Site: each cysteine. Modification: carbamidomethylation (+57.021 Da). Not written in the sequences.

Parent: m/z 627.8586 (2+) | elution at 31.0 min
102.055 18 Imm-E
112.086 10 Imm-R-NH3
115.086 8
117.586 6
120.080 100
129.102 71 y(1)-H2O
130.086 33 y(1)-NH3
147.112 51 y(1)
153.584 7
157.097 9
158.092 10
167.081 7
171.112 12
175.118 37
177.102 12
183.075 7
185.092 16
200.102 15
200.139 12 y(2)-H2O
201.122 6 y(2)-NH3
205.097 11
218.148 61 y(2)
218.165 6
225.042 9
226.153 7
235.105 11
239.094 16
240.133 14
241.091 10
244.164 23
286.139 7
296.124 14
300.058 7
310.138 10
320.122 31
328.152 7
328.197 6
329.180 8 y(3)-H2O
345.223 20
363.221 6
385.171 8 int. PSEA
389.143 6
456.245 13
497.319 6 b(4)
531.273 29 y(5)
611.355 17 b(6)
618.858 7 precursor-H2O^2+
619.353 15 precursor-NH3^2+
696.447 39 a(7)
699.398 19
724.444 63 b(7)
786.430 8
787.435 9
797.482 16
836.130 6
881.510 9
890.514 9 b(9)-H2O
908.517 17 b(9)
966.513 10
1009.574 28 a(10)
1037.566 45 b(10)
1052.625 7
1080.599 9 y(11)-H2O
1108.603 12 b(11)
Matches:
- RLQVGGLPSEAK - near certain, 99%
PTMs: none
Chemical formula: C54H95N17O17
Backbone bonds with an ion: 6 of 11
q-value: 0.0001
Neutral mass: 1253.703 Da
Residues whose order the peaks leave open: R1-V4, P8-S9

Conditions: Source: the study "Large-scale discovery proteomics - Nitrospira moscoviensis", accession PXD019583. Sample origin: Nitrospira moscoviensis. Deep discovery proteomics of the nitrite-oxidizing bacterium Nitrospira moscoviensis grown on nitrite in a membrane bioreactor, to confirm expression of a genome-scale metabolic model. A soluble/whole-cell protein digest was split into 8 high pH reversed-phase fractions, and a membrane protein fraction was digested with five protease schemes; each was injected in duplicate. Sample conditions: run type: fraction series; strain: M-1; genome: NZ_CP011801.1; material: cells; medium: NOB mineral salts medium with nitrite; setting: membrane bioreactor, steady state; extract: soluble protein fraction, high pH reversed-phase fractionated; fraction: high pH fraction 4. The peptides come from proteins digested with trypsin. MS used: Q Exactive.